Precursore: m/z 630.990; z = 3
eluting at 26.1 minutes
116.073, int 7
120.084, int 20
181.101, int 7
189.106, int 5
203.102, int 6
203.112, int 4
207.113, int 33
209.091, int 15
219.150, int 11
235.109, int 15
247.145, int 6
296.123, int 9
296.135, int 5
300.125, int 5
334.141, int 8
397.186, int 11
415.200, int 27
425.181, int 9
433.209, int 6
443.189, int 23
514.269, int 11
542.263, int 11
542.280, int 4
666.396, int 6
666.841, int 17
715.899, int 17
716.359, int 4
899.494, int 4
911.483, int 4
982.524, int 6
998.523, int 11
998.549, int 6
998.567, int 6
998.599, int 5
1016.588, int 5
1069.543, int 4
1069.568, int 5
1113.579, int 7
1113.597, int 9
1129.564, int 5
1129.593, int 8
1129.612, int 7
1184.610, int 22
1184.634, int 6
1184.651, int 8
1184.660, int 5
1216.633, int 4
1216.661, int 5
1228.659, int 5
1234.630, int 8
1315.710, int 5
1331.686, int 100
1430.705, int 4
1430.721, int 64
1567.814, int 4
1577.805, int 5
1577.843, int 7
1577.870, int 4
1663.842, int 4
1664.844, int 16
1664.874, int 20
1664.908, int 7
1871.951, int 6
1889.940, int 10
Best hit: EPSFVFADVIRKSPDSP
Conf.: 99%
Chemical formula: C86H131N21O27 | Monoisotopic mass: 1889.9523 Da | Cleavages seen: 8 of 16 | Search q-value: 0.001 | Source protein: Semaphorin-4D (SEMA4D, Q92854) | Location: 208-224 | Neutral mass: 1889.948 Da | Order taken from the database: E1-P2, F4-F6, I10-D15
Peak identities:
116.073  y1
120.084  immonium F
203.102  y2
209.091  b2-H2O
296.123  b3-H2O
300.125  y3-H2O
334.141  FAD internal
433.209  VFAD internal
443.189  b4-H2O
542.263  b5-H2O
899.494  y8
998.567  y9
1113.597  y10
1184.634  y11
1577.843  y14
1664.874  y15

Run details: The origin of the sample is Homo sapiens. Protease digestion: not performed. What were the spectra measured on? TripleTOF 5600.